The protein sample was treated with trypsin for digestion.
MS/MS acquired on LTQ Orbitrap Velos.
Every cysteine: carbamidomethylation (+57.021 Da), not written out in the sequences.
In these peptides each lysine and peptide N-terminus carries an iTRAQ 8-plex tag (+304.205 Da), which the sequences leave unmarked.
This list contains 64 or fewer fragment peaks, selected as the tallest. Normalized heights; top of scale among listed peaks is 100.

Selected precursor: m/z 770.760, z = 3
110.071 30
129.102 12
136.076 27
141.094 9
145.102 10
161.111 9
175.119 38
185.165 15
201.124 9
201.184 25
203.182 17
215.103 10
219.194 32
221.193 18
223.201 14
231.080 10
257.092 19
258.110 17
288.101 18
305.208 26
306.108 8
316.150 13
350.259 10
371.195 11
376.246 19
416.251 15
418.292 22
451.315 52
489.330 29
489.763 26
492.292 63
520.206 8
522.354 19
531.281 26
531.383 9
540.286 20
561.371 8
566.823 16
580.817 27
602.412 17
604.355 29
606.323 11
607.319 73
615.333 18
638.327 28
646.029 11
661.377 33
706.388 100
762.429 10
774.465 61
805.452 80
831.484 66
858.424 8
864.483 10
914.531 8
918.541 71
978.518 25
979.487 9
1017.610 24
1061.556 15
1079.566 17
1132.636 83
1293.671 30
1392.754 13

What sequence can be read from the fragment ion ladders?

The precursor is at m/z 770.760, its charge is 3+, and its neutral mass is 2309.258 Da.

Stepping through the y ions from the C-terminus, beginning from water plus a proton (19.018):
y1 175.119: +156.101 = R
y(n) 492.292: +317.173 = a stretch that the mass alone does not identify
y(n) 607.319: +115.027 = perhaps D
y(n) 706.388: +99.069 = V
y(n) 805.452: +99.064 = V
y(n) 918.541: +113.089 = L/I
y(n) 1017.610: +99.069 = V
y(n) 1132.636: +115.026 = D
Going from the last y ion to the whole peptide (MH+): 1177.63 = a stretch that the mass alone does not identify

b series, read from the N-terminus, starting from a proton (1.007):
b1 376.246: +375.239 = A with the terminal +304.21
b2 489.330: +113.084 = L/I
b3 604.355: +115.025 = D
b4 661.377: +57.022 = G
b5 774.465: +113.088 = L/I
b6 831.484: +57.019 = G
b7 978.518: +147.034 = M(+15.99)
b8 1079.566: +101.048 = T
b10 1293.671: +214.105 = a gap, perhaps D + V
b11 1392.754: +99.083 = V

Across the two ladders, b 1079.566 to the complement of y 1132.636: 99.07 = V

Result: ALDGLGM(+15.99)TVDVLVV[115.027][317.173]R, incomplete where a mass is shown. Leu and Ile weigh the same, so both are written L.

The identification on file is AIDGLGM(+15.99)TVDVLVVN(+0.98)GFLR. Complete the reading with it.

N(+0.98) weighs 115.027, for the gap of 115.027.
GFL weighs 317.174, for the gap of 317.173.
Its calculated mass is 2309.261 Da, and the precursor gives 2309.258.

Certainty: 99%
Annotation:
m/z 175.119: y1
m/z 201.124: TV internal
m/z 215.103: VD internal
m/z 316.150: TVD internal
m/z 371.195: VVN(+0.98)G internal
m/z 376.246: b1
m/z 489.330: b2
m/z 492.292: y4
m/z 566.823: y10^2+
m/z 604.355: b3
m/z 607.319: y5
m/z 661.377: b4
m/z 706.388: y6
m/z 774.465: b5
m/z 805.452: y7
m/z 831.484: b6
m/z 918.541: y8
m/z 978.518: b7
m/z 1017.610: y9
m/z 1061.556: b8-H2O
m/z 1079.566: b8
m/z 1132.636: y10
m/z 1293.671: b10
m/z 1392.754: b11